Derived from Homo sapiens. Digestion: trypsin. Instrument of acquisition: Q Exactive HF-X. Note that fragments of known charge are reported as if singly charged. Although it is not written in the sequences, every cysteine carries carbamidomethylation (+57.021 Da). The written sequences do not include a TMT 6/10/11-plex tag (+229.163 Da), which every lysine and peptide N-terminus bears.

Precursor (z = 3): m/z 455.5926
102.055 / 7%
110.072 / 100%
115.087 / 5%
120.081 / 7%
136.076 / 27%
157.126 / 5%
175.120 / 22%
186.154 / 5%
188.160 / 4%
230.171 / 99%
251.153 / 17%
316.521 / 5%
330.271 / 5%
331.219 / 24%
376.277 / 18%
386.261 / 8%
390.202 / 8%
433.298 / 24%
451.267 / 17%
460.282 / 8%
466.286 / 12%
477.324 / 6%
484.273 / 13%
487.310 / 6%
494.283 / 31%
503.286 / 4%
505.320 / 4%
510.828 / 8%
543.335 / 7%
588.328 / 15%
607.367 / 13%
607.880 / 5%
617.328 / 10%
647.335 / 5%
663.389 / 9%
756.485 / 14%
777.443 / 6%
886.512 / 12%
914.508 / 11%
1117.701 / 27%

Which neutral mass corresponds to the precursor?
Evaluating 3 × (m/z − 1.00728) gives 1363.756 Da.

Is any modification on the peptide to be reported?
No, none to report.

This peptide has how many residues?
Length: 8 residues.

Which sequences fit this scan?
- RDYLHYIR (98%)

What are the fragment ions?
110.072 is imm(H), 136.076 is imm(Y), 175.120 is y1, 230.171 is tag ion, 251.153 is b2^2, 451.267 is y3, 484.273 is b2-NH3, 588.328 is y4, 647.335 is b3-NH3, 777.443 is b4, 886.512 is a5, 914.508 is b5

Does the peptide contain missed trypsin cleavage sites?
The peptide has 1, after R1.

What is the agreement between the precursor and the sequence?
-0.3 ppm, based on a calculated m/z of 455.5927.

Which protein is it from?
Small ribosomal subunit protein uS17 (RPS11, P62280), residues 90 to 97.

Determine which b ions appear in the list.
b2, b4 and b5.